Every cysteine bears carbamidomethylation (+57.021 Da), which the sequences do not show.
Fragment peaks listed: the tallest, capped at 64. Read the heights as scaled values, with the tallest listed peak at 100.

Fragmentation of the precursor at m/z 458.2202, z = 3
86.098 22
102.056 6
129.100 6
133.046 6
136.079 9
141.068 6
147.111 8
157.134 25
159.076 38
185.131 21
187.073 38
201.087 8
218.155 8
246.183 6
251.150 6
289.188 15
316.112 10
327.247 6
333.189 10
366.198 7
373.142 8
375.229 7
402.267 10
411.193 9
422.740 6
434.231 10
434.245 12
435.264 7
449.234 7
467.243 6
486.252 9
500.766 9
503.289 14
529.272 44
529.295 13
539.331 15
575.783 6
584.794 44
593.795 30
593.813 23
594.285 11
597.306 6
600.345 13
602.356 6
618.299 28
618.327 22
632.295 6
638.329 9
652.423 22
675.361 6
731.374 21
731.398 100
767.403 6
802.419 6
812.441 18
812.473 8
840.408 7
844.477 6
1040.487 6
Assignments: 86.098 = Imm-L/I, 102.056 = Imm-E, 147.111 = y1, 159.076 = a2, 187.073 = b2, 289.188 = y3, 316.112 = b3, 373.142 = b4, 402.267 = y4, 500.766 = y9(2+), 529.272 = y10(2+), 539.331 = y5, 584.794 = y11-H2O(2+), 593.795 = y11(2+), 652.423 = y6, 812.441 = y7
First choice: DAEGSTCLHLAAK
Estimated confidence: 99%
Other possibilities: -
Calculated monoisotopic mass: 1371.6453 Da
Precursor error: -4.7 ppm
Matched intensity: 39%
Bond coverage: 9 of 12
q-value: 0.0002
Species: Homo sapiens
Residues the ladder does not order: D1-A2, S5-T6

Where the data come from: The analysed material came from Homo sapiens. Protein digestion was performed with trypsin. Measured on TripleTOF 5600.